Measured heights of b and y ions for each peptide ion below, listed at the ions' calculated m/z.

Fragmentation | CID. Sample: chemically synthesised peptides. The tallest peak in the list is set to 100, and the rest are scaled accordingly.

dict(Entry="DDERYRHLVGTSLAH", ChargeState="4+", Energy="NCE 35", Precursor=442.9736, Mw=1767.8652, peak_list={
    156.0768: (16, "y_1"),
    214.1186: (3, "y_4(2+)"),
    227.1139: (11, "y_2"),
    231.0612: (3, "b_2"),
    264.6425: (3, "y_5(2+)"),
    279.1280: (1, "b_6(3+)"),
    293.1532: (2, "y_6(2+)"),
    312.1750: (2, "y_9(3+)"),
    324.8143: (3, "b_7(3+)"),
    340.1377: (9, "b_5(2+)"),
    340.1979: (9, "y_3"),
    342.6874: (4, "y_7(2+)"),
    360.1038: (2, "b_3"),
    362.5089: (15, "b_8(3+)"),
    364.2087: (3, "y_10(3+)"),
    395.5317: (59, "b_9(3+)"),
    399.2294: (12, "y_8(2+)"),
    414.5389: (14, "b_10(3+)"),
    418.1883: (6, "b_6(2+)"),
    418.5632: (6, "y_11(3+)"),
    427.2299: (52, "y_4"),
    448.2215: (1, "b_11(3+)"),
    470.5969: (3, "y_12(3+)"),
    486.7177: (47, "b_7(2+)"),
    513.6111: (9, "y_13(3+)"),
    514.9268: (7, "b_13(3+)"),
    516.2049: (5, "b_4"),
    528.2776: (4, "y_5"),
    538.6059: (18, "b_14(3+)"),
    543.2598: (100, "b_8(2+)"),
    585.2991: (41, "y_6"),
    592.7940: (40, "b_9(2+)"),
    621.3047: (16, "b_10(2+)"),
    627.3411: (1, "y_11(2+)"),
    671.8286: (5, "b_11(2+)"),
    679.2682: (1, "b_5"),
    684.3675: (3, "y_7"),
    705.3917: (1, "y_12(2+)"),
    715.3445: (6, "b_12(2+)"),
    771.8866: (8, "b_13(2+)"),
    797.4516: (1, "y_8"),
    807.4052: (1, "b_14(2+)"),
    827.4265: (1, "y_14(2+)"),
    835.3693: (1, "b_6"),
    1090.6116: (1, "y_10")
})

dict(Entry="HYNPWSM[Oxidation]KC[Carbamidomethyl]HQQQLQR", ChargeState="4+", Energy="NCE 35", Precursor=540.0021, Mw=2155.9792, peak_list={
    152.0924: (1, "y_2(2+)"),
    175.1190: (4, "y_1"),
    208.0899: (1, "b_3(2+)"),
    208.6344: (1, "y_3(2+)"),
    272.6637: (2, "y_4(2+)"),
    301.1295: (18, "b_2"),
    303.1775: (10, "y_2"),
    313.1703: (1, "y_7(3+)"),
    349.6559: (14, "b_5(2+)"),
    354.1605: (2, "b_8(3+)"),
    366.5138: (1, "y_8(3+)"),
    393.1719: (6, "b_6(2+)"),
    400.7223: (7, "y_6(2+)"),
    407.5040: (1, "b_9(3+)"),
    409.2121: (21, "y_9(3+)"),
    415.1725: (16, "b_3"),
    416.2616: (24, "y_3"),
    453.1903: (8, "b_10(3+)"),
    458.2239: (10, "y_10(3+)"),
    469.2518: (12, "y_7(2+)"),
    487.2346: (25, "y_11(3+)"),
    495.8765: (39, "b_11(3+)"),
    512.2252: (35, "b_4"),
    530.7371: (72, "b_8(2+)"),
    544.3202: (7, "y_4"),
    549.2610: (9, "y_12(3+)"),
    549.2671: (9, "y_8(2+)"),
    581.6120: (35, "y_13(3+)"),
    610.7524: (2, "b_9(2+)"),
    613.3146: (17, "y_9(2+)"),
    618.9436: (2, "b_14(3+)"),
    619.6263: (19, "y_14(3+)"),
    661.6298: (6, "b_15(3+)"),
    672.3787: (29, "y_5"),
    673.9807: (49, "y_15(3+)"),
    679.2819: (43, "b_10(2+)"),
    686.8323: (22, "y_10(2+)"),
    698.3045: (54, "b_5"),
    730.3483: (100, "y_11(2+)"),
    743.3112: (5, "b_11(2+)"),
    785.3365: (6, "b_6"),
    800.4373: (8, "y_6"),
    807.3405: (1, "b_12(2+)"),
    823.3879: (6, "y_12(2+)"),
    871.9143: (8, "y_13(2+)"),
    928.9358: (1, "y_14(2+)"),
    932.3719: (5, "b_7"),
    937.4962: (2, "y_7"),
    1060.4669: (1, "b_8"),
    1097.5269: (1, "y_8"),
    1225.6218: (1, "y_9")
})

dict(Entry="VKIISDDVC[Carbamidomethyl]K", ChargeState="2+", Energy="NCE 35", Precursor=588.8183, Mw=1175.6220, peak_list={
    228.1707: (19, "b_2"),
    271.1891: (2, "b_5(2+)"),
    307.1435: (4, "y_2"),
    341.2547: (15, "b_3"),
    386.2160: (1, "b_7(2+)"),
    406.2119: (13, "y_3"),
    418.6945: (1, "y_7(2+)"),
    435.7502: (1, "b_8(2+)"),
    454.3388: (9, "b_4"),
    475.2366: (1, "y_8(2+)"),
    515.7655: (1, "b_9(2+)"),
    521.2388: (10, "y_4"),
    539.2841: (17, "y_9(2+)"),
    541.3708: (3, "b_5"),
    636.2657: (8, "y_5"),
    656.3978: (8, "b_6"),
    723.2978: (39, "y_6"),
    771.4247: (12, "b_7"),
    836.3818: (61, "y_7"),
    870.4931: (4, "b_8"),
    949.4659: (100, "y_8"),
    1030.5238: (6, "b_9"),
    1077.5609: (1, "y_9")
})

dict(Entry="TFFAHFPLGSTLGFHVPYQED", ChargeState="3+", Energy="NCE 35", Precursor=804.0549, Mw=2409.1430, peak_list={
    249.1234: (1, "b_2"),
    263.0874: (5, "y_2"),
    376.1818: (1, "b_6(2+)"),
    391.1460: (3, "y_3"),
    396.1918: (1, "b_3"),
    467.2289: (1, "b_4"),
    481.2502: (1, "b_8(2+)"),
    509.7609: (1, "b_9(2+)"),
    546.2433: (2, "y_9(2+)"),
    553.2769: (1, "b_10(2+)"),
    554.2093: (2, "y_4"),
    602.7853: (1, "y_10(2+)"),
    603.8007: (6, "b_11(2+)"),
    604.2878: (6, "b_5"),
    651.2620: (50, "y_5"),
    653.3091: (2, "y_11(2+)"),
    660.3428: (10, "b_12(2+)"),
    688.8535: (11, "b_13(2+)"),
    696.8251: (1, "y_12(2+)"),
    725.3359: (2, "y_13(2+)"),
    750.3304: (12, "y_6"),
    751.3562: (4, "b_6"),
    762.3877: (9, "b_14(2+)"),
    781.8779: (1, "y_14(2+)"),
    830.9172: (13, "b_15(2+)"),
    880.4514: (100, "b_16(2+)"),
    887.3893: (5, "y_7"),
    903.9385: (1, "y_16(2+)"),
    928.9778: (12, "b_17(2+)"),
    961.4930: (2, "b_8"),
    1007.9865: (1, "y_18(2+)"),
    1018.5145: (1, "b_9"),
    1034.4578: (6, "y_8"),
    1081.5208: (6, "y_19(2+)"),
    1091.4792: (16, "y_9"),
    1105.5465: (1, "b_10"),
    1204.5634: (2, "y_10"),
    1206.5942: (2, "b_11"),
    1305.6110: (1, "y_11"),
    1319.6783: (1, "b_12"),
    1376.6997: (1, "b_13"),
    1392.6431: (1, "y_12"),
    1449.6644: (1, "y_13"),
    1523.7682: (1, "b_14"),
    1759.8955: (1, "b_16")
})

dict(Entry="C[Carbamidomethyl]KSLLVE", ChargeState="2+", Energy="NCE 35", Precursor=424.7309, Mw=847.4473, peak_list={
    148.0604: (35, "y_1"),
    245.1281: (1, "b_4(2+)"),
    247.1288: (26, "y_2"),
    289.1329: (1, "b_2"),
    301.6702: (2, "b_5(2+)"),
    344.7156: (1, "y_6(2+)"),
    351.2044: (27, "b_6(2+)"),
    360.2129: (2, "y_3"),
    376.1649: (1, "b_3"),
    473.2970: (1, "y_4"),
    489.2490: (3, "b_4"),
    560.3290: (2, "y_5"),
    602.3331: (49, "b_5"),
    688.4240: (1, "y_6"),
    701.4014: (100, "b_6")
})

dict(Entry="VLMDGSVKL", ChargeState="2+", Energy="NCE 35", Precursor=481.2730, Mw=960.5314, peak_list={
    213.1598: (29, "b_2"),
    252.1630: (1, "y_5(2+)"),
    260.1969: (7, "y_2"),
    309.6765: (1, "y_6(2+)"),
    344.2002: (4, "b_3"),
    359.2653: (3, "y_3"),
    375.1967: (8, "y_7(2+)"),
    415.7257: (25, "b_8(2+)"),
    431.7388: (3, "y_8(2+)"),
    446.2973: (3, "y_4"),
    459.2272: (14, "b_4"),
    503.3188: (8, "y_5"),
    516.2487: (2, "b_5"),
    603.2807: (2, "b_6"),
    618.3457: (20, "y_6"),
    702.3491: (19, "b_7"),
    749.3862: (100, "y_7"),
    830.4440: (28, "b_8"),
    862.4703: (5, "y_8")
})

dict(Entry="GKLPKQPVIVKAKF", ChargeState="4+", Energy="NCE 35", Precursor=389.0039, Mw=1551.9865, peak_list={
    150.1075: (1, "b_3(2+)"),
    165.1093: (1, "y_4(3+)"),
    166.0863: (5, "y_1"),
    175.4567: (1, "b_5(3+)"),
    183.1128: (1, "y_3(2+)"),
    186.1237: (16, "b_2"),
    198.1321: (1, "y_5(3+)"),
    218.1429: (1, "b_6(3+)"),
    235.8268: (1, "y_6(3+)"),
    247.1603: (2, "y_4(2+)"),
    262.6814: (6, "b_5(2+)"),
    268.8496: (1, "y_7(3+)"),
    283.5166: (2, "b_8(3+)"),
    294.1812: (2, "y_2"),
    296.6945: (10, "y_5(2+)"),
    299.2078: (10, "b_3"),
    301.2005: (10, "y_8(3+)"),
    321.2113: (1, "b_9(3+)"),
    326.7107: (12, "b_6(2+)"),
    343.8867: (5, "y_9(3+)"),
    353.2365: (13, "y_6(2+)"),
    354.2341: (4, "b_10(3+)"),
    365.2183: (9, "y_3"),
    375.2371: (7, "b_7(2+)"),
    396.2605: (5, "b_4"),
    402.7707: (4, "y_7(2+)"),
    418.9359: (41, "y_11(3+)"),
    424.7713: (17, "b_8(2+)"),
    451.2971: (100, "y_8(2+)"),
    456.6306: (96, "y_12(3+)"),
    481.3133: (13, "b_9(2+)"),
    493.3133: (16, "y_4"),
    499.3289: (2, "y_13(3+)"),
    515.3264: (5, "y_9(2+)"),
    524.3555: (25, "b_5"),
    530.8475: (2, "b_10(2+)"),
    579.3739: (3, "y_10(2+)"),
    592.3817: (14, "y_5"),
    627.9003: (3, "y_11(2+)"),
    630.4135: (1, "b_12(2+)"),
    652.4141: (3, "b_6"),
    694.4610: (1, "b_13(2+)"),
    705.4658: (17, "y_6"),
    748.4898: (1, "y_13(2+)"),
    749.4669: (1, "b_7"),
    804.5342: (2, "y_7"),
    848.5353: (1, "b_8"),
    901.5870: (1, "y_8"),
    961.6193: (1, "b_9")
})